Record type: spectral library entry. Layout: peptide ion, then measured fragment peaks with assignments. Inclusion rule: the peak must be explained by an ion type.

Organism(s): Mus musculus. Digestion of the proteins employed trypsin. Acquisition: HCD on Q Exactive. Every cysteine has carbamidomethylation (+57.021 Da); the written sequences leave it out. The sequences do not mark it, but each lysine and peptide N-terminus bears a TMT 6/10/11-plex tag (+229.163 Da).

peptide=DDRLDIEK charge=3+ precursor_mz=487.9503
112.087 94 imm. R-NH3
230.170 914 intact tag
308.667 464 b3^2
345.197 646 b1
376.276 673 y1
385.220 108 int. DRL
422.722 999 b5^2
460.225 389 b2
500.247 198 int. DRLD
501.811 246 y6^2
505.319 541 y2
559.325 390 y7^2
599.299 371 b3-NH3
618.403 496 y3
733.432 129 y4
827.410 271 b5-NH3
846.511 88 y5
Confidence: firm, 99%

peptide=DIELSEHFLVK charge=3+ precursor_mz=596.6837
102.055 46 imm. E
110.072 999 imm. H
120.081 72 imm. F
230.171 182 intact tag
249.099 38 int. EH-H2O
257.140 49 int. HF-CO
267.109 40 int. EH
285.135 49 int. HF
345.198 112 b1
354.141 19 int. SEH
376.276 377 y1
430.286 30 a2
458.282 95 b2
475.345 341 y2
518.270 24 b7-H2O^2
527.275 144 b7^2
559.330 37 a3
587.324 290 b3
588.429 290 y3
600.808 17 b8^2
601.311 20 b8^2 isotope
672.414 32 a4
700.408 163 b4
735.498 155 y4
759.445 19 a5
769.430 96 b5-H2O
787.441 119 b5
888.488 60 a6
898.473 88 b6-H2O
916.483 247 b6
Confidence: firm, 99%

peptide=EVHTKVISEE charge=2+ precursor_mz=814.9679
110.072 89 imm. H
230.170 999 intact tag
331.218 360 a1
359.213 659 b1
430.286 171 a2
458.282 423 b2
527.326 573 b5^2
576.861 634 b6^2
595.340 206 b3
633.403 358 b7^2
667.915 75 b8-H2O^2
676.921 59 b8^2
696.387 78 b4
1034.592 85 y7
1171.651 56 y8
Confidence: firm, 99%

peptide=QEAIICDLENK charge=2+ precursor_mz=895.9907
230.170 999 intact tag
330.234 167 a1
358.229 347 b1
376.276 252 y1
389.149 34 int. ICD
459.277 128 a2
473.292 47 y2-NH3
487.272 475 b2
490.319 247 y2
530.315 80 a3
558.309 521 b3
619.362 106 y3
643.398 82 a4
671.393 374 b4
732.446 233 y4
784.477 139 b5
847.474 54 y5
887.481 61 precursor-NH3^2
1007.503 107 y6
1059.536 128 b7
1120.588 88 y7
1233.672 29 y8
1304.715 40 y9
1433.742 38 y10
Confidence: firm, 99%

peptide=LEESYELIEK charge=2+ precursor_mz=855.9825
136.076 48 imm. Y
230.170 999 intact tag
315.260 184 a1
343.255 236 b1
376.276 402 y1
444.302 79 a2
472.298 284 b2
487.309 35 y2-H2O
505.319 252 y2
573.346 89 a3
601.340 183 b3
618.403 137 y3
660.376 44 a4
670.362 33 b4-H2O
688.372 148 b4
731.487 123 y4
823.439 60 a5
833.424 37 b5-H2O
846.980 31 precursor-H2O^2
851.437 90 b5
860.529 63 y5
952.482 50 a6
980.478 284 b6
1023.594 34 y6
1093.563 196 b7
1110.629 50 y7
1206.642 67 b8
1335.688 35 b9
1368.717 29 y9
1369.719 29 y9 isotope
Confidence: firm, 99%